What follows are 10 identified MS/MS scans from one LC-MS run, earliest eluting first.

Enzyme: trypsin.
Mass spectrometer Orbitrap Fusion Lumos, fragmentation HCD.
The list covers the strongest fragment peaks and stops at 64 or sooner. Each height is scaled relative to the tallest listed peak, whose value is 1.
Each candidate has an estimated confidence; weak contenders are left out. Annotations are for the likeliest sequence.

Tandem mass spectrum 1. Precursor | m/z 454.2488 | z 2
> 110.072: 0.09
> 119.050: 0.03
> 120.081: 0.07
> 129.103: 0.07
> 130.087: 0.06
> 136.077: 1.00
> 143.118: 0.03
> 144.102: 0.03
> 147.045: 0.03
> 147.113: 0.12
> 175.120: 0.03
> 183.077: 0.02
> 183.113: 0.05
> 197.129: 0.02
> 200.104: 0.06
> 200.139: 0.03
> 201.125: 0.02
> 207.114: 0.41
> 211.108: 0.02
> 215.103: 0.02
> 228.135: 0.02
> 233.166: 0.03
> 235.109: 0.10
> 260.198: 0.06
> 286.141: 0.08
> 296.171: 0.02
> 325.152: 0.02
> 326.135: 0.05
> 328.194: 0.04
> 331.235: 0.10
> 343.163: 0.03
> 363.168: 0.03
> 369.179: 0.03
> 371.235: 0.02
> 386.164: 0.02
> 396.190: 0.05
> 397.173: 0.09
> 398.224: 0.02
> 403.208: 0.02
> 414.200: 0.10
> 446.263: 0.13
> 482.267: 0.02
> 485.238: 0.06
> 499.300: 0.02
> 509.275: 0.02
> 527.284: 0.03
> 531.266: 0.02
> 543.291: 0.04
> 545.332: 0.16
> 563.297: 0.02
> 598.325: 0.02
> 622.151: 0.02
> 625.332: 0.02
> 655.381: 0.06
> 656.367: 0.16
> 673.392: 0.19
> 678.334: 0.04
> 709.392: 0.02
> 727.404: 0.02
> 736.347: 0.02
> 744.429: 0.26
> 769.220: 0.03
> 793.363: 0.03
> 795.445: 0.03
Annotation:
147.113: y1
260.198: y2
331.235: y3
446.263: y4
545.332: y5
673.392: y6
744.429: y7
235.109: b2
363.168: b3
129.103: y1-H2O
130.087: y1-NH3
655.381: y6-H2O
656.367: y6-NH3
328.194: y6-H2O++
727.404: y7-NH3
207.114: a2
200.104: internal AQ
200.139: internal QV-CO
215.103: internal VD
228.135: internal QV
286.141: internal VDA
343.163: internal QVD
414.200: internal AQVD
136.077: imm Y
Peptide: YAQVDAIK
Estimated probability: 99%

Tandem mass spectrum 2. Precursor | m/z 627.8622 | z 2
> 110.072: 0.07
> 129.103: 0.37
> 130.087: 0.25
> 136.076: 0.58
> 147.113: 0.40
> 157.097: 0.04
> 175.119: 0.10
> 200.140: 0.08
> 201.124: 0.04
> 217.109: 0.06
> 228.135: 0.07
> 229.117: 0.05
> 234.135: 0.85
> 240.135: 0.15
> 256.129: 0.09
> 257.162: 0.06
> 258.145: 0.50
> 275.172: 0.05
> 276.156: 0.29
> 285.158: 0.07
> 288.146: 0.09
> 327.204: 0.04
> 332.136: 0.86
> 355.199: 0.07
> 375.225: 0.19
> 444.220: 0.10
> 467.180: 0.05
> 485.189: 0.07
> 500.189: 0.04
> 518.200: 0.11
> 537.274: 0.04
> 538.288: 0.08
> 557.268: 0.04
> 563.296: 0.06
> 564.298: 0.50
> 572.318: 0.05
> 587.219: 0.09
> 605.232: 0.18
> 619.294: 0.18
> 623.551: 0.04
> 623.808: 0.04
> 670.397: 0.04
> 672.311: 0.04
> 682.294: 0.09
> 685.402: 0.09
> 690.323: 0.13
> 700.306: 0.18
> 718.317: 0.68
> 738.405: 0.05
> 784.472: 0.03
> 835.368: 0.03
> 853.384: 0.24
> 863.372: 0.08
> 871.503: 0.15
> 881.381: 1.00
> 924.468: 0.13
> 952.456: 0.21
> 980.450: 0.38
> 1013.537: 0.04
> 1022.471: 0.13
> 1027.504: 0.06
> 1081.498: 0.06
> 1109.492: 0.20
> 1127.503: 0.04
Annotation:
175.119: y1
444.220: y4
572.318: y5
685.402: y6
784.472: y7
871.503: y8
157.097: b2
228.135: b3
285.158: b4
129.103: a2
200.140: a3
257.162: a4
Peptide: VGAGVSVLKPGDR
Estimated probability: 90%

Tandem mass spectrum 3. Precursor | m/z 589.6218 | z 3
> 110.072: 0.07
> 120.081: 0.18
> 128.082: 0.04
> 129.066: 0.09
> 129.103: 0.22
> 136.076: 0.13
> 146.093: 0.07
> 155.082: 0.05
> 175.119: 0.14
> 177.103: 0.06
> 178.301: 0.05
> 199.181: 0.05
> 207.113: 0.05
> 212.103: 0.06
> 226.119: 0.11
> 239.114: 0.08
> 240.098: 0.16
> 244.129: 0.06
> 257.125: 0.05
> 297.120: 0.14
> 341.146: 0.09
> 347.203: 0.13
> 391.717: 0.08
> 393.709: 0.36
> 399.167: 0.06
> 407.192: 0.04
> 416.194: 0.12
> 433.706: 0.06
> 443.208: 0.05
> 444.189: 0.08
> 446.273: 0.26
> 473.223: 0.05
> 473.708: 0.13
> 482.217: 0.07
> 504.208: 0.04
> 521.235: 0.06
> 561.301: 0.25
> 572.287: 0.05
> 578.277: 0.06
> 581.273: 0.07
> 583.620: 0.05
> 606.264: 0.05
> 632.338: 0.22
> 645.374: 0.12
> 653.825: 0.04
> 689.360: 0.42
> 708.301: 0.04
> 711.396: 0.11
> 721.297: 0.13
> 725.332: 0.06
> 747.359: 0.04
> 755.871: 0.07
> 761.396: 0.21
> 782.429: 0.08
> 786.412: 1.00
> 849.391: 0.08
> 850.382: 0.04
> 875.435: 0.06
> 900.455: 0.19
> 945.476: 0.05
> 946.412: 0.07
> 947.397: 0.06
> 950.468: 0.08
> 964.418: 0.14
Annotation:
175.119: y1
347.203: y3
446.273: y4
561.301: y5
632.338: y6
689.360: y7
786.412: y8
393.709: y8++
900.455: y9
572.287: y11++
653.825: y12++
755.871: y14++
257.125: b2
747.359: y14-NH3++
239.114: b2-H2O
240.098: b2-NH3
297.120: b3-NH3
443.208: b4-H2O
444.189: b4-NH3
606.264: b5-H2O
721.297: b6-H2O
849.391: b7-H2O
850.382: b7-NH3
964.418: b8-NH3
482.217: b8-H2O++
583.620: precursor-H2O+++
129.066: internal GA
155.082: internal PG
212.103: internal NP
226.119: internal PGA
244.129: internal DK
341.146: internal PGAD
407.192: internal YDK
521.235: internal YDKN
120.081: imm F
136.076: imm Y
Peptide: QQGFYDKNPGADVATR
Estimated probability: 99%

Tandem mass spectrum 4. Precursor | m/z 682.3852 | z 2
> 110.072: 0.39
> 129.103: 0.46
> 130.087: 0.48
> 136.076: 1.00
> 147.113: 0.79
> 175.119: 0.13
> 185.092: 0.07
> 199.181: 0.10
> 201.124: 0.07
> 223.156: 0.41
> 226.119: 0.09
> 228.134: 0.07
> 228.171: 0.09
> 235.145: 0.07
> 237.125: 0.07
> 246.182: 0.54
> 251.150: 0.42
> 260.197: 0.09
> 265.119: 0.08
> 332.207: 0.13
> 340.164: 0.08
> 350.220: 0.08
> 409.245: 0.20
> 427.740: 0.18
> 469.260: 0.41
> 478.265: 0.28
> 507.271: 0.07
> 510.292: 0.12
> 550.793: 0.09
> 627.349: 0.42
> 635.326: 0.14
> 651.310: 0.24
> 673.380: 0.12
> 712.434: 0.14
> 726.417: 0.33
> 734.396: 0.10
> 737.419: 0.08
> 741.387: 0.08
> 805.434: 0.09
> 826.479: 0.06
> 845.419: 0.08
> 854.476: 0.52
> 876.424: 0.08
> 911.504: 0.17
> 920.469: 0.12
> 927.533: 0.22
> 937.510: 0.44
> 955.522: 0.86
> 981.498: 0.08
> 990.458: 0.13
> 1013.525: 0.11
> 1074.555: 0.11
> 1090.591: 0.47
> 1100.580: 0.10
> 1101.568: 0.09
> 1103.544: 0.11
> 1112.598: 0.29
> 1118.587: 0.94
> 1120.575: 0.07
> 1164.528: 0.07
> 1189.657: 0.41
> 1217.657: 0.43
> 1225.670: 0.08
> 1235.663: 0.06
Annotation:
147.113: y1
246.182: y2
409.245: y3
510.292: y4
737.419: y6
981.498: y8
627.349: b5
726.417: b6
854.476: b7
427.740: b7++
955.522: b8
478.265: b8++
1118.587: b9
1217.657: b10
129.103: y1-H2O
130.087: y1-NH3
228.171: y2-H2O
1120.575: y9-NH3
937.510: b8-H2O
469.260: b8-H2O++
1100.580: b9-H2O
1101.568: b9-NH3
550.793: b9-H2O++
199.181: a2
826.479: a7
927.533: a8
1090.591: a9
1189.657: a10
673.380: precursor-H2O++
228.134: internal VQ
237.125: internal TY-CO
265.119: internal TY
136.076: imm Y
Peptide: ILREDVQTYVK
Estimated probability: 99%

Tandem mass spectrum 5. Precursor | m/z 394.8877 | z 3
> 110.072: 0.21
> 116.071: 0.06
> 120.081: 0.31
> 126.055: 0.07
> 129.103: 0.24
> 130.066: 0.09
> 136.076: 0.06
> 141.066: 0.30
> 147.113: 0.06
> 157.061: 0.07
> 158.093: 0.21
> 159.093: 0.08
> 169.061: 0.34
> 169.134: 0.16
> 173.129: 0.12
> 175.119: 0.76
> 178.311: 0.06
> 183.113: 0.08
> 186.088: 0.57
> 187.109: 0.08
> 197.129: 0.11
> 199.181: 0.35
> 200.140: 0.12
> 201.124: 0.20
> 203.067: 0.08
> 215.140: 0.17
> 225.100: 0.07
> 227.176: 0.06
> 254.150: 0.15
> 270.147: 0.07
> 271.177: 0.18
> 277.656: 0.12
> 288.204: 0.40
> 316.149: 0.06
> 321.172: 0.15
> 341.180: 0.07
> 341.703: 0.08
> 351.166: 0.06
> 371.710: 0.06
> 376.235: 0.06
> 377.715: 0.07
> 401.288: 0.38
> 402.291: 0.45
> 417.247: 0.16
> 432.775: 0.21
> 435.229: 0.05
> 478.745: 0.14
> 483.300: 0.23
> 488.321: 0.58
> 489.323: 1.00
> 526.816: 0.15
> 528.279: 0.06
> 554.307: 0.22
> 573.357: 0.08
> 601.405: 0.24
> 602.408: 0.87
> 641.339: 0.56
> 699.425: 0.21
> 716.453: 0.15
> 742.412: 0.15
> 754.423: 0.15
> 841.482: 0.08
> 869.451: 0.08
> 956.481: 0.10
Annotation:
175.119: y1
288.204: y2
417.247: y3
554.307: y4
277.656: y4++
641.339: y5
321.172: y5++
754.423: y6
377.715: y6++
869.451: y7
435.229: y7++
956.481: y8
478.745: y8++
227.176: b2
158.093: y1-NH3
271.177: y2-NH3
199.181: a2
316.149: internal ISD
110.072: imm H
Peptide: LISDISHELR
Estimated probability: 99%

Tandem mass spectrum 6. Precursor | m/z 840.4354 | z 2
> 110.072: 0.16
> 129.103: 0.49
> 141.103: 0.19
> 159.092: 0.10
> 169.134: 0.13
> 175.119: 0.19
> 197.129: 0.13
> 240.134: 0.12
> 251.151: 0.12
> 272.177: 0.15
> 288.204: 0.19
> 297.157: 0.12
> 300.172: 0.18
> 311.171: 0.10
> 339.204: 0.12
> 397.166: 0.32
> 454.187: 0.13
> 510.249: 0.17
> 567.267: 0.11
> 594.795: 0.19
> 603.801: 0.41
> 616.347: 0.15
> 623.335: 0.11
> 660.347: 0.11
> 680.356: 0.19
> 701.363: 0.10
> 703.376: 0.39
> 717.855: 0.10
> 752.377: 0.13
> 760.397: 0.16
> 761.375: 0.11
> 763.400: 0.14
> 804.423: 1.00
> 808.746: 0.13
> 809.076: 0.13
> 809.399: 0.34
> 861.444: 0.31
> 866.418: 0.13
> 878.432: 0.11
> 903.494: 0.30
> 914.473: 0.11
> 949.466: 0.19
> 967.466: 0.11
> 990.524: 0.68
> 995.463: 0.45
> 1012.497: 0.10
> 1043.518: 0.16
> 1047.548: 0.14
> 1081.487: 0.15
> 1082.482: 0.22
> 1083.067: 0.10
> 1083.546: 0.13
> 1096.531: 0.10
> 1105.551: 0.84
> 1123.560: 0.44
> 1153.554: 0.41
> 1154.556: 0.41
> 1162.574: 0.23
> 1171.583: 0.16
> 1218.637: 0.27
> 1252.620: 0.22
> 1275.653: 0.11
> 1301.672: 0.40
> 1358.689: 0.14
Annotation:
763.400: y8
878.432: y9
949.466: y10
1096.531: y11
1153.554: y12
1252.620: y13
129.103: y1-H2O
311.171: b4-H2O
1043.518: b12-H2O
1154.556: y12 isotope
Peptide: LGASVVGFADGSNTSLGK
Estimated probability: 90%

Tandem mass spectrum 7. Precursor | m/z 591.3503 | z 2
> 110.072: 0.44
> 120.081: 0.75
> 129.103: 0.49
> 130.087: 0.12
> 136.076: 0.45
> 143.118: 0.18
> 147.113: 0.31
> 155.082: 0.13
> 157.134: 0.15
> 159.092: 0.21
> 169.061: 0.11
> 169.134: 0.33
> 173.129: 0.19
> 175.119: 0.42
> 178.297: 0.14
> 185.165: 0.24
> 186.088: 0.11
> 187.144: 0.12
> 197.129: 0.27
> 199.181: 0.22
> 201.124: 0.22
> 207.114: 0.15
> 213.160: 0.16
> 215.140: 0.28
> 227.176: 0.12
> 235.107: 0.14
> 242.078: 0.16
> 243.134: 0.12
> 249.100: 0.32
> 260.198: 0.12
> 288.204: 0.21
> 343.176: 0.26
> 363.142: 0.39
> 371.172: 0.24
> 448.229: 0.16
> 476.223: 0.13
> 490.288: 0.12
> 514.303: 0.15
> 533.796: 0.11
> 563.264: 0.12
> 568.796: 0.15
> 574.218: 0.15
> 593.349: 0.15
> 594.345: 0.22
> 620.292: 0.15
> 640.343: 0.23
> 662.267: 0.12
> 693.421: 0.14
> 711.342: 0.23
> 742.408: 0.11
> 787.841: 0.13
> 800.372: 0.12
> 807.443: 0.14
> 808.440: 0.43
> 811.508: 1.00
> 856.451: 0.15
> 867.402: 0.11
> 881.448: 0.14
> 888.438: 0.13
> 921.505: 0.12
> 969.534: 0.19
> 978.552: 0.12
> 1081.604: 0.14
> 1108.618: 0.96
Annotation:
175.119: y1
514.303: y4
742.408: y6
856.451: y7
969.534: y8
213.160: b2
185.165: a2
Peptide: VLLNDIPLER
Estimated probability: 90%

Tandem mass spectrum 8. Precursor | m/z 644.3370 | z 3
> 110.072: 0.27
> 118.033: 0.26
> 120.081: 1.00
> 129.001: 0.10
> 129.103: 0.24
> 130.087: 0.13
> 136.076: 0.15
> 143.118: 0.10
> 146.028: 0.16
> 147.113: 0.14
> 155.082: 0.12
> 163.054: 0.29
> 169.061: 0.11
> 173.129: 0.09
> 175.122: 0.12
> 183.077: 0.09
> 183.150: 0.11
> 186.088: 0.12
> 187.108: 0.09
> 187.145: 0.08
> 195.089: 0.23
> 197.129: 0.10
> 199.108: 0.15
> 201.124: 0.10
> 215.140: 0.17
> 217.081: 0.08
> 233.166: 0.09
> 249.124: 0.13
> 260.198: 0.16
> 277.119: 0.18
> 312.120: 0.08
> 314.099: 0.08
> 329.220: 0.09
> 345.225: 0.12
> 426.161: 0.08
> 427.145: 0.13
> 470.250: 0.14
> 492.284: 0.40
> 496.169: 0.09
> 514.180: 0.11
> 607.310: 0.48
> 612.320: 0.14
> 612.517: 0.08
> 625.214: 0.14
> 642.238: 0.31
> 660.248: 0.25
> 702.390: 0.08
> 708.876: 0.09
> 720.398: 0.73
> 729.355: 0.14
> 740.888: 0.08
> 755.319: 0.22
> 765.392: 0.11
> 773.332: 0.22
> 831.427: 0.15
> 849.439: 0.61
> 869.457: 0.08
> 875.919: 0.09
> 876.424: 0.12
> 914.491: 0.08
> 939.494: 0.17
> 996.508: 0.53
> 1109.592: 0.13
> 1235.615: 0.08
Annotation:
175.122: y1
720.398: y6
914.491: y8
1235.615: y11
195.089: b2
702.390: y6-H2O
110.072: imm H
120.081: imm F
136.076: imm Y
Peptide: GHFGLALASYGHFTSPIR
Estimated probability: 90%

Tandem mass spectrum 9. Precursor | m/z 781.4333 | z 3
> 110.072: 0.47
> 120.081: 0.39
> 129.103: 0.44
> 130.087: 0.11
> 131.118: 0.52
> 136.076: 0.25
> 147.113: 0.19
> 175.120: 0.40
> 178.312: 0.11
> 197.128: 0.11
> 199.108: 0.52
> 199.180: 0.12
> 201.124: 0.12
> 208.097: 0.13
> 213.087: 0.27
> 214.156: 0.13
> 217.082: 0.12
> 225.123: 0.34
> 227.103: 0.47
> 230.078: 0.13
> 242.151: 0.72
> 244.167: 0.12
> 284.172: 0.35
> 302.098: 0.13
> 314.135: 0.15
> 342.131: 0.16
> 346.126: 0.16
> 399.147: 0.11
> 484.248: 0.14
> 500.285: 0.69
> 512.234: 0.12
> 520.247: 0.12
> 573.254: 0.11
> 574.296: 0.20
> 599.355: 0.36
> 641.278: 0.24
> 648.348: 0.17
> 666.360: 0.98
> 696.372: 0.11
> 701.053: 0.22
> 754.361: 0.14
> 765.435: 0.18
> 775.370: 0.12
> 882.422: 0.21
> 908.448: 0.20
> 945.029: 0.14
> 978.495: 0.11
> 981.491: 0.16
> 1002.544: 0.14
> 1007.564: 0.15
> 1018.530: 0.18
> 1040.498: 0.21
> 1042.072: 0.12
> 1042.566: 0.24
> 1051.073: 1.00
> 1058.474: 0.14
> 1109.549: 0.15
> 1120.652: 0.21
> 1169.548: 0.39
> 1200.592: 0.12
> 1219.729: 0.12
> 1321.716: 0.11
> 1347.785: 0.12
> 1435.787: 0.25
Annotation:
147.113: y1
284.172: y2
666.360: y6
765.435: y7
1007.564: y9
1120.652: y10
1219.729: y11
1347.785: y12
945.029: y17++
1002.544: y18++
1051.073: y19++
701.053: y19+++
242.151: b2
882.422: b8
129.103: y1-H2O
130.087: y1-NH3
648.348: y6-H2O
1042.072: y19-H2O++
1042.566: y19-NH3++
225.123: b2-NH3
214.156: a2
302.098: internal DEG
342.131: internal PDE
512.234: internal PDEGI
641.278: internal PDEGIE
110.072: imm H
Peptide: LQPDEGIEIQVLNKVPGLDHK
Estimated probability: 99%

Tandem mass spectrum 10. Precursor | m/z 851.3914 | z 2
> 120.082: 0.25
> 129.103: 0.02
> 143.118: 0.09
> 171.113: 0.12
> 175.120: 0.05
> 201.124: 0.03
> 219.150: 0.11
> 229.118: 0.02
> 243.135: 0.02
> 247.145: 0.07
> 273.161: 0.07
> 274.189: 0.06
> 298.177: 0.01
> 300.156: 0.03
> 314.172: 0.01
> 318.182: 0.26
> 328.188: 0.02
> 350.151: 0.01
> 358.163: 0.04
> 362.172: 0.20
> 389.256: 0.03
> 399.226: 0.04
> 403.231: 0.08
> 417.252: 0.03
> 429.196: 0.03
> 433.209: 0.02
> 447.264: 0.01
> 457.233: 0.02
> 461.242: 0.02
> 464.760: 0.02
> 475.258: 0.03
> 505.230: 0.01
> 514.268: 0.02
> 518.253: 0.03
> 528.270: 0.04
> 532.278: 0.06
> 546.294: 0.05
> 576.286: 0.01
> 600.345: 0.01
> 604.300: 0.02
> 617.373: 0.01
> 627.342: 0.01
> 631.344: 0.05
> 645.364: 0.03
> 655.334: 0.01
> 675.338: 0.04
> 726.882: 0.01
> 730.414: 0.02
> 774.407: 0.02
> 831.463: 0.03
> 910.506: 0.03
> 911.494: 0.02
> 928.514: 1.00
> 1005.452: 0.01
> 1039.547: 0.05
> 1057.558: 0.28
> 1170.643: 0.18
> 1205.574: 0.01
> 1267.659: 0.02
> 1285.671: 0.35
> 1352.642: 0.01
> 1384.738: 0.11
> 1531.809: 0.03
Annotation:
175.120: y1
417.252: y3
1005.452: y8
1205.574: y10
1352.642: y11
350.151: b2
120.082: imm F
Peptide: YWFSITDDEQELR
Estimated probability: 90%
Probable second peptide in the scan: AVFVDLEPTVIDEVR (2+, m/z 851.46): b2 171.113, y2 274.189, b3 318.182, y3 403.231, b5 532.278, y5 631.344, b6 645.364, y6 730.414, b7 774.407, y7 831.463, y8 928.514, y9 1057.558, y10 1170.643, y11 1285.671, y12 1384.738, y13 1531.809